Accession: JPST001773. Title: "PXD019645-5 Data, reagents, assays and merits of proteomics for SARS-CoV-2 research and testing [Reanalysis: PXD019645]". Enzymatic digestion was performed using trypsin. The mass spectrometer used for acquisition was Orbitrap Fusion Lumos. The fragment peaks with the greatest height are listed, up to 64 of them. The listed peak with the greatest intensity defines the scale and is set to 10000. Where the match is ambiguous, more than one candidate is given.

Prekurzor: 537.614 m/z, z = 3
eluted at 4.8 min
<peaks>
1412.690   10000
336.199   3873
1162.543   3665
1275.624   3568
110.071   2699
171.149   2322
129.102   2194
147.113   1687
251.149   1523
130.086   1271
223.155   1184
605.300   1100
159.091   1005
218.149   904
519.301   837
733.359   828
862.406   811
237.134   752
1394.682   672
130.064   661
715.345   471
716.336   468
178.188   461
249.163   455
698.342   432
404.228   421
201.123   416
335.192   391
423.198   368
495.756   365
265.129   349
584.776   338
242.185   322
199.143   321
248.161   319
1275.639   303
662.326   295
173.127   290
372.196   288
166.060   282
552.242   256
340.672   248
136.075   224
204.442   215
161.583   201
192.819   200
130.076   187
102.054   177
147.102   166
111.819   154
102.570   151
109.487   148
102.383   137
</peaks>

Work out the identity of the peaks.
y1 +K	147.113
y2 +A	218.149
y3 +W	404.228
y5 +SN	605.300
y6 +Q	733.359
y7 +E	862.406
y8(2+) +K	495.756
y10 +GD	1162.543
y11 +L	1275.639
y12 +H	1412.690
b2 +VV	199.143
b3 +H	336.199
y1-H2O	129.102
y1-NH3	130.086
y2-NH3	201.123
y6-H2O	715.345
y6-NH3	716.336
y7-NH3(2+)	423.198
y12-H2O	1394.682
y12-NH3(2+)	698.342
a2	171.149
int. HL-CO	223.155
int. VH	237.134
int. HL	251.149
imm(E)	102.054
imm(H)	110.071
imm(W)	159.091

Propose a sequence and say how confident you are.
#1 VVHLGDKEQSNWAK | firm, 99%